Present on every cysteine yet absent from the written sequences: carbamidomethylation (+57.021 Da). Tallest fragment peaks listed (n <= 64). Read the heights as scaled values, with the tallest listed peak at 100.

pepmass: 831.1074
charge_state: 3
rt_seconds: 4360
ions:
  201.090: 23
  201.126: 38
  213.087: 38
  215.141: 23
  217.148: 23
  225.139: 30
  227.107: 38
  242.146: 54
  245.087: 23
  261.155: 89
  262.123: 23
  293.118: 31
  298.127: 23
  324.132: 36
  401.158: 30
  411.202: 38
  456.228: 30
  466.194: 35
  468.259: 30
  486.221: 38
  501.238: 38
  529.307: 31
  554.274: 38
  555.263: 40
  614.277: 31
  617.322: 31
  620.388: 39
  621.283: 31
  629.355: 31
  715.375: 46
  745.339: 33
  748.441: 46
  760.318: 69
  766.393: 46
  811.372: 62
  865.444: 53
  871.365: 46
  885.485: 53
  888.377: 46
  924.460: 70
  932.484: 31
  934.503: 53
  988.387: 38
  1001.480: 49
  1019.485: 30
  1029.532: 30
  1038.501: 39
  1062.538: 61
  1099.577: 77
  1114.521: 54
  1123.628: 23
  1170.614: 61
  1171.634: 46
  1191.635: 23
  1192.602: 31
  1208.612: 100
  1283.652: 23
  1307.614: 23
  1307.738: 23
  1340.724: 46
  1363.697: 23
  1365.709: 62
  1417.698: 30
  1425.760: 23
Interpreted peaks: 811.372 y6+ | 924.460 y7+ | 1038.501 y8+ | 1208.612 y10+ | 529.307 b5+ | 715.375 b6+ | 885.485 b8+ | 1099.577 b10+ | 1170.614 b11+ | 1340.724 b13+ | 1029.532 y18-H2O++
Plausible peptides: {"KGTELWLGVDALGLNIYEKEDK": "probable"}
Modified residues: none | Chemical formula: C113H179N27O36 | Intensity explained: 24% | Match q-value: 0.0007 | Measured neutral mass: 2490.300 Da | Residues the ladder does not order: K1-L5, L7-G8, V9-D10, Y17-K22

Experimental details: The sample analysed here came from Oncorhynchus mykiss. Recorded for this sample: material: posterior intestinal mucosa; treatment: Yersinia ruckeri biotype 1 (CSF007-82) bath exposure; time: 3 days post exposure; extract: FASP tryptic digest. Proteins were cut into peptides with trypsin. For these measurements the instrument was TripleTOF 5600.